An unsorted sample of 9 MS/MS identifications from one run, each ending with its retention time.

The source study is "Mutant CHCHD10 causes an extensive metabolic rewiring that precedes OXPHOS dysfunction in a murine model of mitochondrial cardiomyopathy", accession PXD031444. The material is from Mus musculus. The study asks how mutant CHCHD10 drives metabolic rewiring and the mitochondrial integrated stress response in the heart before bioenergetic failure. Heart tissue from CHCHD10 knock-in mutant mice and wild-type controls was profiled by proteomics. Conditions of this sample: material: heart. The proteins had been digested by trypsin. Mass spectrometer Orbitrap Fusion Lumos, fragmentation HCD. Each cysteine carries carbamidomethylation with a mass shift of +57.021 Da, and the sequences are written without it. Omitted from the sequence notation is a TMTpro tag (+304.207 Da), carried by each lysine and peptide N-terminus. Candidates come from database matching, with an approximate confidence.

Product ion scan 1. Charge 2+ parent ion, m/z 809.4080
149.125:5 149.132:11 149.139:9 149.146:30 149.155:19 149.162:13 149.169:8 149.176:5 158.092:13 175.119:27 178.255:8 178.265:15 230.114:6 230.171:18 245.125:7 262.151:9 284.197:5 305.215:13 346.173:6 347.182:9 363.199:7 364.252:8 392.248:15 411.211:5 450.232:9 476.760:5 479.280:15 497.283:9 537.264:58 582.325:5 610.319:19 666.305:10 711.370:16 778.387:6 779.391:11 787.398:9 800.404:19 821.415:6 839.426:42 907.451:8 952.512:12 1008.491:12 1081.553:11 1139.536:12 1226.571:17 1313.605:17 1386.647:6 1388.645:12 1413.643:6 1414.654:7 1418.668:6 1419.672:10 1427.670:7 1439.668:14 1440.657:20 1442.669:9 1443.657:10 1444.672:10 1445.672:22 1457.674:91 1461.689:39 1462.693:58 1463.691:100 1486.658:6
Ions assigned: 158.09 y1-NH3, 175.12 y1, 245.13 y2-NH3, 262.15 y2, 305.22 whole tag, 346.17 y3-NH3, 363.20 y3, 364.25 a1, 392.25 b1, 450.23 y4, 479.28 b2, 537.26 y5, 582.33 a3, 610.32 b3, 666.31 y6, 711.37 b4, 779.39 y7, 800.40 precursor-H2O++, 821.42 b5-H2O, 839.43 b5, 907.45 y8, 952.51 b6, 1008.49 y9, 1081.55 b7, 1139.54 y10, 1226.57 y11
Sequence: SSMTQLESSTSR
ID confidence: 99%
Recorded at 28.0 min

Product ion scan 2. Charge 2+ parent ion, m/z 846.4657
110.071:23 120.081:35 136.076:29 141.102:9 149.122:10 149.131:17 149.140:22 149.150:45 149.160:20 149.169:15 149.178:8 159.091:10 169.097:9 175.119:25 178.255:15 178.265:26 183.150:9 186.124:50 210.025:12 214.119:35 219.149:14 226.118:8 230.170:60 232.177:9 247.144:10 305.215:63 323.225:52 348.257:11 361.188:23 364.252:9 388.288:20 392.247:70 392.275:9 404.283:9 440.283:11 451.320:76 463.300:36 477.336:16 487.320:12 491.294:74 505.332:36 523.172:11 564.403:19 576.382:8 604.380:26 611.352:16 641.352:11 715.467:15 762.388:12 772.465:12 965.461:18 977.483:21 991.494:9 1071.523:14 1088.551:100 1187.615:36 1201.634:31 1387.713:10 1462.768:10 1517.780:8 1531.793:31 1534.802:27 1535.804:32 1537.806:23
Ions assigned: 120.08 imm F, 159.09 imm W, 175.12 y1, 226.12 internal PAG, 305.22 whole tag, 463.30 a1, 491.29 b1, 576.38 a2, 604.38 b2, 762.39 y7, 772.47 b4, 991.49 y10, 1071.52 y11-NH3, 1088.55 y11, 1201.63 y12
Sequence: WLPAGTGPQAFSR
ID confidence: 99%
Recorded at 66.7 min

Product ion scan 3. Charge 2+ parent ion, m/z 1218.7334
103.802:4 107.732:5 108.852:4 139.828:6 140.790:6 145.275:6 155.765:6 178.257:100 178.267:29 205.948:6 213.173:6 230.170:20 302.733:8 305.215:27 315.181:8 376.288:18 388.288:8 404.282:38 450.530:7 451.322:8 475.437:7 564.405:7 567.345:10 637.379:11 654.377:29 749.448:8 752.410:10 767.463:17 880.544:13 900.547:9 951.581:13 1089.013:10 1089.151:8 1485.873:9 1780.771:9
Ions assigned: 305.22 whole tag, 376.29 a1, 404.28 b1, 451.32 y1, 567.35 b2, 637.38 y3, 654.38 b3, 749.45 b4-H2O, 752.41 y4, 767.46 b4, 880.54 b5, 900.55 b11++, 951.58 b6, 1485.87 y8
Sequence: VYSILASTLKDEGK
ID confidence: 99%
Recorded at 89.4 min

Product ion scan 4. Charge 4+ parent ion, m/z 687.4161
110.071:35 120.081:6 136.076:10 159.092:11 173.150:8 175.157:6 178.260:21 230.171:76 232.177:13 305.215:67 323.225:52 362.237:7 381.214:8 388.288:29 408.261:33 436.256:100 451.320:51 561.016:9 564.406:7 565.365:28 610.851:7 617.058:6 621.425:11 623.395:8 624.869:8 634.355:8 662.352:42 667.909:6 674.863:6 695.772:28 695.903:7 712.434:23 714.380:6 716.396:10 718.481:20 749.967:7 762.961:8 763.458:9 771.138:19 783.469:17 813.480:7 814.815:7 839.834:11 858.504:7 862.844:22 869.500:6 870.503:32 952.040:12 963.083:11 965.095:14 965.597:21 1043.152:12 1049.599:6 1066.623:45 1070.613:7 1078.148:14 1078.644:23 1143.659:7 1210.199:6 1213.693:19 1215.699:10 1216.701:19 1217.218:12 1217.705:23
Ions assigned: 120.08 imm F, 305.22 whole tag, 408.26 a1, 436.26 b1, 451.32 y1, 561.02 b7+++, 565.37 y2, 624.87 b6++, 634.36 a3, 662.35 b3, 695.77 y11+++, 712.43 y3, 749.97 y8++, 771.14 y13+++, 783.47 y4, 813.48 internal PEPGK, 870.50 y5, 1043.15 y11++, 1049.60 y7-NH3, 1066.62 y7
Sequence: MPEPGKKPVSAFNK
ID confidence: 99%
Recorded at 50.3 min

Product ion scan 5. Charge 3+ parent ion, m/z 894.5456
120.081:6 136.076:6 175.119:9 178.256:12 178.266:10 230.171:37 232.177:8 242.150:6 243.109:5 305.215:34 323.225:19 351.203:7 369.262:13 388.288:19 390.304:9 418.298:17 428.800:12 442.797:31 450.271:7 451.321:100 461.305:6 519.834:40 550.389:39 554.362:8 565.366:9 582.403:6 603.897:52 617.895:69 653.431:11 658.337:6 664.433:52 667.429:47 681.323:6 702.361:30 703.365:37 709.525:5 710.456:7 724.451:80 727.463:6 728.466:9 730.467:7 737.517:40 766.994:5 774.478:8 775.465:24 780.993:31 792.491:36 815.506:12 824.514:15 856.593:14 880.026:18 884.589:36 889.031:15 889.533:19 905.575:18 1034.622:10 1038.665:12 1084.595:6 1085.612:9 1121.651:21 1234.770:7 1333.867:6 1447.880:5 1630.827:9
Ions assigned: 120.08 imm F, 242.15 internal IQ, 243.11 internal QN, 305.22 whole tag, 351.20 internal PGPV, 369.26 b1++, 442.80 b2++, 450.27 internal PGPVV, 451.32 y1, 519.83 b4++, 550.39 y2, 617.90 b6++, 664.43 y3, 667.43 b7++, 709.53 a1, 724.45 b8++, 737.52 b1, 774.48 y4-H2O, 775.47 y4-NH3, 780.99 b9++, 792.49 y4, 815.51 b10-H2O++, 824.51 b10++, 856.59 a2, 880.03 b11-H2O++, 884.59 b2, 889.03 b11++, 889.53 b11++ 13C, 905.58 y5, 1034.62 y6, 1038.67 b4, 1121.65 y7
Sequence: KFPGPVVNLSEIQNVK
ID confidence: 99%
Recorded at 79.4 min

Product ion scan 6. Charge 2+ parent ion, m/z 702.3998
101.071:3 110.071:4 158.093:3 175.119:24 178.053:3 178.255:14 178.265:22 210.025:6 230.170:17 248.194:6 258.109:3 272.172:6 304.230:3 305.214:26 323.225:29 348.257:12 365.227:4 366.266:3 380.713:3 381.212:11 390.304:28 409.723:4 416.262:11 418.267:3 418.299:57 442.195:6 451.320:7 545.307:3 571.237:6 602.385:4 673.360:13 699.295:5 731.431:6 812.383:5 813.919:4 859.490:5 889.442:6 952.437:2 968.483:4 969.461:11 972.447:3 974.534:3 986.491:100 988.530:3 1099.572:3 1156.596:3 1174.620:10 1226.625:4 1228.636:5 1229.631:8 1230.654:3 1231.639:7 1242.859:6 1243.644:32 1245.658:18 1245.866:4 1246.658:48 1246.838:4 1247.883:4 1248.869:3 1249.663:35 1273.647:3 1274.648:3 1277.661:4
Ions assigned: 101.07 imm Q, 158.09 y1-NH3, 175.12 y1, 305.21 whole tag, 390.30 a1, 416.26 y3, 418.30 b1, 442.20 internal PSEQ, 545.31 y4, 571.24 internal PSEQE, 602.39 b3, 673.36 y5, 699.30 internal PSEQEQ, 731.43 b4, 859.49 b5, 889.44 y7, 968.48 y8-H2O, 969.46 y8-NH3, 986.49 y8, 988.53 b6, 1099.57 b7-NH3
Sequence: IPSEQEQLR
ID confidence: 90%
Recorded at 32.0 min

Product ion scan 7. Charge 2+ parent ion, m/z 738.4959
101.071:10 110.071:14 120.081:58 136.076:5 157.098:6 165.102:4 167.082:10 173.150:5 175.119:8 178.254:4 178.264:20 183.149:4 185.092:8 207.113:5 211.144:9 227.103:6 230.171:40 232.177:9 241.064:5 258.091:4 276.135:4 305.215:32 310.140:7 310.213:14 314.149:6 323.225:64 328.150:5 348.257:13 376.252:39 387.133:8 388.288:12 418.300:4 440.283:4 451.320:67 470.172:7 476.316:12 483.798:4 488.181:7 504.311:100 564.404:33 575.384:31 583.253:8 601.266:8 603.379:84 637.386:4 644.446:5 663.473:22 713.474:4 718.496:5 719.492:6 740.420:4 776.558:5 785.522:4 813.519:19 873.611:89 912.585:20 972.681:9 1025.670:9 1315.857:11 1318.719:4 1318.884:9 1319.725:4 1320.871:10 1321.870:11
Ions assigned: 101.07 imm Q, 183.15 internal PL-CO, 211.14 internal PL, 305.22 whole tag, 310.21 internal VPL, 348.26 a1, 376.25 b1, 451.32 y1, 476.32 a2, 504.31 b2, 564.40 y2, 575.38 a3, 603.38 b3, 663.47 y3, 776.56 y4, 785.52 a5, 813.52 b5, 873.61 y5, 912.59 b6, 972.68 y6, 1025.67 b7
Sequence: AQVPLVIK
ID confidence: 99%
Recorded at 63.4 min

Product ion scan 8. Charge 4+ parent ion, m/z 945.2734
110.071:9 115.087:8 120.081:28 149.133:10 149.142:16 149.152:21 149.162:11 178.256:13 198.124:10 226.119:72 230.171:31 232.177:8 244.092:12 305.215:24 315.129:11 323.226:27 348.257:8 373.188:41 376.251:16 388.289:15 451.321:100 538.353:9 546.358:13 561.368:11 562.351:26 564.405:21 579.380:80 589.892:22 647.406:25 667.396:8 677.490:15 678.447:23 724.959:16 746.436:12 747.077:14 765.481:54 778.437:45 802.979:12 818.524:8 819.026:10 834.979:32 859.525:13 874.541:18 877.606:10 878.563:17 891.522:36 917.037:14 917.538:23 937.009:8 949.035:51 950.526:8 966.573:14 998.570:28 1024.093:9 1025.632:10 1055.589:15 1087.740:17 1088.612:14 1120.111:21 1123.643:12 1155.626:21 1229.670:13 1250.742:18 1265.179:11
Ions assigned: 120.08 imm F, 198.12 internal PQ-CO, 226.12 internal PQ, 244.09 internal NE, 305.22 whole tag, 315.13 internal NEA, 348.26 a1, 373.19 internal PQF, 376.25 b1, 451.32 y1, 546.36 b3, 561.37 y2-H2O, 562.35 y2-NH3, 579.38 y2, 589.89 b6++, 647.41 b7++, 678.45 y3, 765.48 y4, 778.44 b9++, 834.98 b10++, 878.56 y5, 891.52 b11++, 949.04 b12++, 998.57 b13++, 1025.63 y6, 1055.59 b14++, 1120.11 b15++, 1155.63 b16++, 1250.74 y8
Sequence: AGLSLKDM[Oxidation]DLIDVNEAFAPQFLSVQK
ID confidence: 90%
Recorded at 101.6 min

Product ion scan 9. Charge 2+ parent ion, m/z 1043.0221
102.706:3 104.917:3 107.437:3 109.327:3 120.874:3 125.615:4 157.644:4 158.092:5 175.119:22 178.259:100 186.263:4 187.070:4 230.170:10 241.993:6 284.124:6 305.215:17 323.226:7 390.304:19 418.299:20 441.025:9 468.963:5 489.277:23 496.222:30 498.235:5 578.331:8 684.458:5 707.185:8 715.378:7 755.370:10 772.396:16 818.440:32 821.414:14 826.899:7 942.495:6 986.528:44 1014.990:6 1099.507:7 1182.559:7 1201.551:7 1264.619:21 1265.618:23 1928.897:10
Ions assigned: 158.09 y1-NH3, 175.12 y1, 187.07 internal EG, 284.12 internal GPE, 305.22 whole tag, 390.30 a1, 418.30 b1, 489.28 y5, 578.33 b2, 715.38 y7, 755.37 y8-NH3, 772.40 y8, 821.41 b4, 986.53 y10, 1099.51 b6, 1264.62 y12, 1265.62 y12 13C
Sequence: LCQDYDTIGPEGGSLR
ID confidence: 99%
Recorded at 53.7 min